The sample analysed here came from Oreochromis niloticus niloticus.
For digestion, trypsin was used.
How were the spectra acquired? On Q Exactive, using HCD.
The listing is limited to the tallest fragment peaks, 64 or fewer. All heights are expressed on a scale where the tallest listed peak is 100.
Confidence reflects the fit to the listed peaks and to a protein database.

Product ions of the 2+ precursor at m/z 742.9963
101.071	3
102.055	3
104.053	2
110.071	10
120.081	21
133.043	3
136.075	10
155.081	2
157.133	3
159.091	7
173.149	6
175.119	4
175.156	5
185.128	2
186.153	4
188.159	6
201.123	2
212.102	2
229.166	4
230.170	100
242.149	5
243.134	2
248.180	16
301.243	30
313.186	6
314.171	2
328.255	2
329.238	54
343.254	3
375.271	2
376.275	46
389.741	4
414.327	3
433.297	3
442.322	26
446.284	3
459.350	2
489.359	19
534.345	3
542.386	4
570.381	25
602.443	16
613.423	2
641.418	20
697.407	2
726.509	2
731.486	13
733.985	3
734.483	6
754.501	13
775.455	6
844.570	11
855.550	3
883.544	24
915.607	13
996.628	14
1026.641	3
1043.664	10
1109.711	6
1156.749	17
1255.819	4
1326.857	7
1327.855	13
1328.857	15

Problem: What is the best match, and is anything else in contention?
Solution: [TMT6plex]-VLQALELLK[TMT6plex] [near certain, 99%]

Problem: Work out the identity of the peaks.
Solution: imm. Q = 101.071; imm. E = 102.055; internal-AL-CO = 157.133; internal-AL = 185.128; intact tag = 230.170; internal-LQ = 242.149; internal-LE = 243.134; a1 = 301.243; internal-LQA = 313.186; internal-ALE = 314.171; b1 = 329.238; y1 = 376.275; a2 = 414.327; b2 = 442.322; y2 = 489.359; a3 = 542.386; b3 = 570.381; y3 = 602.443; a4 = 613.423; b4 = 641.418; a5 = 726.509; y4 = 731.486; precursor-H2O^2 = 733.985; precursor-NH3^2 = 734.483; b5 = 754.501; y5 = 844.570; a6 = 855.550; b6 = 883.544; y6 = 915.607; b7 = 996.628; y7-NH3 = 1026.641; y7 = 1043.664; b8 = 1109.711; y8 = 1156.749

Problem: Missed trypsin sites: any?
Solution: No, none.

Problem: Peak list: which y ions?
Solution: y1, y2, y3, y4, y5, y6, y7 and y8.

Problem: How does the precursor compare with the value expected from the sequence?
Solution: The theoretical value, m/z 742.9944, yields a relative error of +2.5 ppm.